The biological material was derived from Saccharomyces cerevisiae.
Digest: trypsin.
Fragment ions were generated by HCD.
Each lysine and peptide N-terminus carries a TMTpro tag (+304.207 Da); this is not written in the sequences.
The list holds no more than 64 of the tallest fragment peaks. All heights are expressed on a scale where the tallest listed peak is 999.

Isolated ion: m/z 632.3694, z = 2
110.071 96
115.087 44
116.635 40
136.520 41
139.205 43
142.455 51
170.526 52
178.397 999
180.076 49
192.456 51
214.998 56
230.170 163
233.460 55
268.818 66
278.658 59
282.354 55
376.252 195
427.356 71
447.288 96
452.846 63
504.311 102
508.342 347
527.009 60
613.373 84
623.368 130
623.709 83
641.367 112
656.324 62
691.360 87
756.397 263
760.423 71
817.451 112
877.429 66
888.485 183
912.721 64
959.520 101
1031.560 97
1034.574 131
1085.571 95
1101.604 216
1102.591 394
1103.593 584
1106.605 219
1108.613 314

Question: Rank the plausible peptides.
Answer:
#1 AAGHDGK, almost certain

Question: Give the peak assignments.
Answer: 110.071 is immonium H | 376.252 is b1 | 447.288 is b2 | 504.311 is b3 | 508.342 is y2 | 613.373 is a4 | 623.368 is y3 | 641.367 is b4 | 756.397 is b5 | 760.423 is y4 | 817.451 is y5 | 888.485 is y6